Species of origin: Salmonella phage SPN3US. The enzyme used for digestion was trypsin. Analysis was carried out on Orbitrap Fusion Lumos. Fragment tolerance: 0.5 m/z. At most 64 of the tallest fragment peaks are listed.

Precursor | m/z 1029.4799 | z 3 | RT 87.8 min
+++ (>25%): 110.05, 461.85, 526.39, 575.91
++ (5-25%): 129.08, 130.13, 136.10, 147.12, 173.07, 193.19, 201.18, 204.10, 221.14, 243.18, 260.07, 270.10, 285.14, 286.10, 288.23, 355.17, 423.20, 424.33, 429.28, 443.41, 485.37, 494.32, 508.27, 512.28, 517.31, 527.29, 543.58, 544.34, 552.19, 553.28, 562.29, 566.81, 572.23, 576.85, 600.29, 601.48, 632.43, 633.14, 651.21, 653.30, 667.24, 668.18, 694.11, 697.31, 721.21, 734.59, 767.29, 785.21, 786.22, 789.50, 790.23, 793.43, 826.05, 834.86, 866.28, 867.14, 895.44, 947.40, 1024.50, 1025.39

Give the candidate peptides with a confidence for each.
HM[+15.9949]TADAAAHEVIEGQATALEELDDEYLK
Reliability: almost certain, 99%
Other possibilities: n/a

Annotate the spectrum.
110.05 immonium H; 129.08 y1-H2O+; 136.10 immonium Y; 147.12 y1+; 243.18 y2-NH3+; 260.07 y2+; 285.14 b2+; 423.20 y3+; 429.28 a4+; 461.85 b9++; 526.39 b10++; 552.19 y4+; 572.23 b5+; 575.91 b11++; 632.43 b12++; 667.24 y5+; 767.29 b8-H2O+; 789.50 b15++; 895.44 y7+; 1024.50 y8+